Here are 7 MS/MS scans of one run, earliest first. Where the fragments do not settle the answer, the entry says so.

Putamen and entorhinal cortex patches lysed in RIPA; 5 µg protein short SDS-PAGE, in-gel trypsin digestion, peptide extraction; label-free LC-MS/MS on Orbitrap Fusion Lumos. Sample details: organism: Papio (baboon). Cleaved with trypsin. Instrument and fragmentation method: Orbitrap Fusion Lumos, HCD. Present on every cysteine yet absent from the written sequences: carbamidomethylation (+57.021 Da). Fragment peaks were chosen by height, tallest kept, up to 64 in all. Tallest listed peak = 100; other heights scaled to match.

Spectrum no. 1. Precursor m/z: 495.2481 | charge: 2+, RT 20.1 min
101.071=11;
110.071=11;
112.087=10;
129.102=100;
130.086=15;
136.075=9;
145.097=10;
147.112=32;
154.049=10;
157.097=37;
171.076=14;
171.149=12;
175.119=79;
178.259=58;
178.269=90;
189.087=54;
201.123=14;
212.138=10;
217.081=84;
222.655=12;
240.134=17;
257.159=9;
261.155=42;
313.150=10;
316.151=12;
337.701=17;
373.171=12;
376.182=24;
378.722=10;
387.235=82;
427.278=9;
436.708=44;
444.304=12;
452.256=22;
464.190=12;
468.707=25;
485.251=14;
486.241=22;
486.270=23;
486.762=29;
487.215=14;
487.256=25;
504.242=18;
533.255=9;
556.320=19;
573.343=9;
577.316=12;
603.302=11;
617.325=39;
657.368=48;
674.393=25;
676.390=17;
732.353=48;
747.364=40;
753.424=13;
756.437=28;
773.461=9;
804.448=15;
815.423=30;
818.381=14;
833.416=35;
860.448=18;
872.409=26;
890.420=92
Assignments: 147.112 y1 +K, 261.155 y2 +N, 376.182 y3 +D, 504.242 y4 +Q, 617.325 y5 +I, 732.353 y6 +D, 890.420 y8 +GT, 157.097 b2 +VG, 373.171 b4 +TD, 130.086 y1-NH3, 487.215 y4-NH3, 872.409 y8-H2O, 436.708 y8-H2O^2+, 240.134 b3-H2O, 129.102 a2, 486.241 prec-H2O^2+, 101.071 immonium Q
Peptide call: VGTDIQDNK
Conf.: 99%
Source protein: Farnesyl pyrophosphate synthase (FDPS, A0A2I3MV48) | Neutral mass: 988.482 Da

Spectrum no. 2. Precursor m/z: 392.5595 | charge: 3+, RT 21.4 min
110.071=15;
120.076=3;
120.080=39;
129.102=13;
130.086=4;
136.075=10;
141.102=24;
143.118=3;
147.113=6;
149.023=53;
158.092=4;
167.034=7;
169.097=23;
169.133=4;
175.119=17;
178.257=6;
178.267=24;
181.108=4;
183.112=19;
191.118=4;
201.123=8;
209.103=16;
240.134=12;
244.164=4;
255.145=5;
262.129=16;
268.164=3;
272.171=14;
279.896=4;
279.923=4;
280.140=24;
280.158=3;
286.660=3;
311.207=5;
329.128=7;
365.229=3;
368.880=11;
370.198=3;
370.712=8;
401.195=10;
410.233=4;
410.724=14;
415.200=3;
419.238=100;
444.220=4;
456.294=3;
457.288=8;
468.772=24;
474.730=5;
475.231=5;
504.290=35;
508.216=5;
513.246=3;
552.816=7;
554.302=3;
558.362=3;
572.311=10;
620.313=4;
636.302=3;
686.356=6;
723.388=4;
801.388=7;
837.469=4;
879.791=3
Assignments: 175.119 y1 +R, 370.712 y7^2+, 837.469 y8 +P, 419.238 y8^2+, 468.772 y9^2+ +V, 504.290 y10^2+ +A, 552.816 y11^2+ +P, 368.880 y11^3+, 169.097 b2 +AP, 240.134 b3 +A, 158.092 y1-NH3, 723.388 y7-NH3, 410.233 y8-H2O^2+, 410.724 y8-NH3^2+, 141.102 a2, 268.164 PAV internal
Peptide call: APAVPPARPGSR
Conf.: 99%
Source protein: Dynamin-1 (DNM1, A0A096P0L7) | Neutral mass: 1174.657 Da
Further peaks fit a co-eluting peptide: EVFDNDGKPR [z=3] - 272.171 y2, 457.288 y4, 572.311 y5, 686.356 y6, 801.388 y7

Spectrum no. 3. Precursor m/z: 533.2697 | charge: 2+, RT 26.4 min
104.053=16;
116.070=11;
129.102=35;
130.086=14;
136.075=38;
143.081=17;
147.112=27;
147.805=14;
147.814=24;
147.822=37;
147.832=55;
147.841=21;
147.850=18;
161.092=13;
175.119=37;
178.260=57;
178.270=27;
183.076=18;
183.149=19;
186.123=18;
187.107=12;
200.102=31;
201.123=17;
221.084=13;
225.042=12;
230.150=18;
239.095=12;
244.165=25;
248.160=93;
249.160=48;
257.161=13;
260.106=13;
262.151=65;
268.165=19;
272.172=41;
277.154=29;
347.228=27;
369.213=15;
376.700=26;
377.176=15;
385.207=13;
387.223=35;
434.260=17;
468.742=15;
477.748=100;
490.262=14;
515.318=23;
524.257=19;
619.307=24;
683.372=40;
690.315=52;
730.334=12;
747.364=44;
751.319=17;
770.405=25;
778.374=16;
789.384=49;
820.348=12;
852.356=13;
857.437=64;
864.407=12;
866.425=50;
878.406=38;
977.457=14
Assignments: 175.119 y1 +R, 262.151 y2 +S, 377.176 y3 +D, 690.315 y7, 789.384 y8 +V, 277.154 b2 +LY, 249.160 a2, 136.075 immonium Y
Peptide call: LYVANAGDSR
Conf.: 80%
Also possible: none of these, 20%
Neutral mass: 1064.525 Da

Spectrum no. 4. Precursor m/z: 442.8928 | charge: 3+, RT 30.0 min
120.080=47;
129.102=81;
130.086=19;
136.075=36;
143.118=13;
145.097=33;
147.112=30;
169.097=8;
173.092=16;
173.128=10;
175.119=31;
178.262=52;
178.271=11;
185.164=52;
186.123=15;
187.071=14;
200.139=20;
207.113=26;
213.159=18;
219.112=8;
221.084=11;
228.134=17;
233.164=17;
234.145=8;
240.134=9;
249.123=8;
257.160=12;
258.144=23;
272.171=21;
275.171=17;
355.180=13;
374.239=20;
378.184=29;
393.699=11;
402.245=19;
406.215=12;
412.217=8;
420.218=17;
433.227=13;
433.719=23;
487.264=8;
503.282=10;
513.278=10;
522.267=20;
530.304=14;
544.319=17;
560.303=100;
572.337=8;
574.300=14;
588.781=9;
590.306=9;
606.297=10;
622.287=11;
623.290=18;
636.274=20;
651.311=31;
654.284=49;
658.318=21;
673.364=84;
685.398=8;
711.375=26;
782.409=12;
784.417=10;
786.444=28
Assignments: 147.112 y1 +K, 275.171 y2 +Q, 374.239 y3 +V, 503.282 y4 +E, 560.303 y5 +G, 654.284 b7, 129.102 y1-H2O, 130.086 y1-NH3, 257.160 y2-H2O, 258.144 y2-NH3, 636.274 b7-H2O, 228.134 GLG internal
Peptide call: GHSLSDGLGEVQK
Conf.: 99%
Source protein: Metaxin-2 (MTX2, A0A2I3LVZ2) | Neutral mass: 1325.657 Da

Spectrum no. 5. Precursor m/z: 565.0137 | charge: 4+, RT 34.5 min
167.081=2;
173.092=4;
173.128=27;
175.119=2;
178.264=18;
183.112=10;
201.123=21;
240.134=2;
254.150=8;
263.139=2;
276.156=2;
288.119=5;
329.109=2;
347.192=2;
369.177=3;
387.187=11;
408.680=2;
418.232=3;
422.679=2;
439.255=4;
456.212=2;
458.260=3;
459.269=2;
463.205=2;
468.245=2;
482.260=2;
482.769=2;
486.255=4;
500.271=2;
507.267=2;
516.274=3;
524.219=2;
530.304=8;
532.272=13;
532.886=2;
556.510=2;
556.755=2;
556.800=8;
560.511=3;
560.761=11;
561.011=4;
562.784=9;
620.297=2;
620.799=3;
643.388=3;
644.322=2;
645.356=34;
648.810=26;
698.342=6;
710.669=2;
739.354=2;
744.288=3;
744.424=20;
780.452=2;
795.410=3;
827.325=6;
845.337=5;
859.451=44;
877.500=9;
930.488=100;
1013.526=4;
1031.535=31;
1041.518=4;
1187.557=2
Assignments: 175.119 y1 +R, 459.269 y4 +NIG, 530.304 y5 +A, 643.388 y6 +I, 780.452 y7 +H, 877.500 y8 +P, 439.255 y8^2+, 482.769 y9^2+ +S, 562.784 y10^2+ +C, 620.297 y11^2+ +D, 648.810 y12^2+ +G, 698.342 y13^2+ +V, 744.288 b6-NH3, 845.337 b7-NH3, 422.679 b7-H2O^2+, 560.511 prec-H2O^4+, 560.761 prec-NH3^4+, 561.011 prec-NH3^4+ isotope, 620.799 y11^2+ isotope
Peptide call: QMEKDETVGDCSPHIANIGR
Conf.: 99%
Neutral mass: 2256.026 Da
Further peaks fit a co-eluting peptide: VTADVINAAEK [z=2] - 201.123 b2, 276.156 y2, 347.192 y3, 387.187 b4, 418.232 y4, 486.255 b5, 532.272 y5, 645.356 y6, 744.424 y7, 859.451 y8, 930.488 y9, 1031.535 y10

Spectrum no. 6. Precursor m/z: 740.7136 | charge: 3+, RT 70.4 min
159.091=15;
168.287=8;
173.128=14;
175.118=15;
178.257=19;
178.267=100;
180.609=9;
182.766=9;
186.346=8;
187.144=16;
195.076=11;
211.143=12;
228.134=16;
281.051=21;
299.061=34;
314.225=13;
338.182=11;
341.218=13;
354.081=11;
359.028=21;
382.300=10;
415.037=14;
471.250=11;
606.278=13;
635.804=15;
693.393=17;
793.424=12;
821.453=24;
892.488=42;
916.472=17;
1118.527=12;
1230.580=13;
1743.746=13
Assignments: 175.118 y1 +R, 338.182 y2 +Y, 693.393 y5 +ELL, 821.453 y6 +Q, 892.488 y7 +A, 228.134 b2 +IN, 341.218 b3 +L, 793.424 b7
Peptide call: INLLSHDYGDTVAQELLYR
Conf.: 90%
Source protein: Mesoderm specific transcript (MEST, A0A8I5NBP0) | Neutral mass: 2219.119 Da

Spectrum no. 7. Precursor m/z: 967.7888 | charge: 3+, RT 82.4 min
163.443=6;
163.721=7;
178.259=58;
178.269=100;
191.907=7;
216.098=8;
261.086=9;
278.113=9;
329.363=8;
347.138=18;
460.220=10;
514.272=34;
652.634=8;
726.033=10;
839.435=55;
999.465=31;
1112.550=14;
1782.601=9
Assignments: 514.272 y4, 839.435 y7 +PVE, 999.465 y8 +C, 1112.550 y9 +I, 216.098 b2 +SQ, 347.138 b3 +M, 460.220 b4 +I
Peptide call: SQMIYEIIDNSQGFYICPVEPQNR
Conf.: 90%
Source protein: Phosphoserine aminotransferase (A0A8I5NER9) | Neutral mass: 2900.345 Da